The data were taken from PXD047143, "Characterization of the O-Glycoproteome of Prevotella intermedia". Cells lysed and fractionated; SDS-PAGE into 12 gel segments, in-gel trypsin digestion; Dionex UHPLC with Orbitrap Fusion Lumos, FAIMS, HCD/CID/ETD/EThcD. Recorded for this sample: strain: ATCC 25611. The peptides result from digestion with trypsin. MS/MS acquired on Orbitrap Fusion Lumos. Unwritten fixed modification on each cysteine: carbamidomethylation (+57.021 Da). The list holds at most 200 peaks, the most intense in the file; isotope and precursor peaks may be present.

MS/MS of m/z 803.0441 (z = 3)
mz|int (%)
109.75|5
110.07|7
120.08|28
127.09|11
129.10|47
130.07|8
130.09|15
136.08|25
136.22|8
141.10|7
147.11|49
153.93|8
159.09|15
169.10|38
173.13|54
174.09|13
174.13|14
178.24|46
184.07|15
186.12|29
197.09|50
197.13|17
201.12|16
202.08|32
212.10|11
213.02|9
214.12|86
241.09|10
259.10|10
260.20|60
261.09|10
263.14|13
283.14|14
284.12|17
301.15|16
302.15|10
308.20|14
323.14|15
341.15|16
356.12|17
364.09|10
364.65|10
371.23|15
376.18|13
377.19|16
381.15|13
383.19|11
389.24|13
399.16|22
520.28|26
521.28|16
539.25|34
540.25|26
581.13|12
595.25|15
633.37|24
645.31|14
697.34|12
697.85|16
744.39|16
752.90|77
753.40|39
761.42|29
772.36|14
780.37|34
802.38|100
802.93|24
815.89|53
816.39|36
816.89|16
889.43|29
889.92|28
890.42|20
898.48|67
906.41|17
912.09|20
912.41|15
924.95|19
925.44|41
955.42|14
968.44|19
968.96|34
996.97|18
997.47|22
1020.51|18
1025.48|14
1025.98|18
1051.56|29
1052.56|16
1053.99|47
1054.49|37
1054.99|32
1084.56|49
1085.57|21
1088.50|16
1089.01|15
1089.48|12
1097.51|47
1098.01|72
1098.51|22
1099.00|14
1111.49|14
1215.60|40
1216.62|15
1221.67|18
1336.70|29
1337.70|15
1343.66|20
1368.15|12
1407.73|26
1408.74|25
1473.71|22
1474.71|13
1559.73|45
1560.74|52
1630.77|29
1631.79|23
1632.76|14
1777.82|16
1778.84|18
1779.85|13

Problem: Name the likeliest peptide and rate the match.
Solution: VNSGGGSAFASEQMWHQIMELK
Chance of being right: 99%
Runners-up: none

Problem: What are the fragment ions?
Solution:
110.07  immonium H
120.08  immonium F
129.10  y1-H2O
130.09  y1-NH3
147.11  y1
159.09  immonium W
174.09  internal-NS-CO
184.07  internal-NS-H2O
186.12  a2
197.09  b2-NH3
202.08  internal-NS
214.12  b2
241.09  internal-NSG-H2O
259.10  internal-NSG
260.20  y2
261.09  internal-ME
283.14  b3-H2O
284.12  b3-NH3
301.15  b3
341.15  b4-NH3
371.23  y3-H2O
389.24  y3
520.28  y4
521.28  y4 M+1
633.37  y5
744.39  y6-NH3
761.42  y6
780.37  y12^2
815.89  y13^2
816.39  y13^2 M+1
816.89  y13^2 M+2
889.43  y14^2
889.92  y14^2 M+1
890.42  y14^2 M+2
898.48  y7
924.95  y15^2
996.97  y17^2
1025.48  y18^2
1025.98  y18^2 M+1
1053.99  y19^2
1054.49  y19^2 M+1
1054.99  y19^2 M+2
1084.56  y8
1085.57  y8 M+1
1088.50  y20-H2O^2
1097.51  y20^2
1098.01  y20^2 M+1
1098.51  y20^2 M+2
1215.60  y9
1343.66  y10
1559.73  y12
1560.74  y12 M+1
1630.77  y13
1631.79  y13 M+1

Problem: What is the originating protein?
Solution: Signal peptide peptidase SppA (sppA, A0AAJ3RRQ2), residues 352 to 373; number of other genes with the same peptide: 2.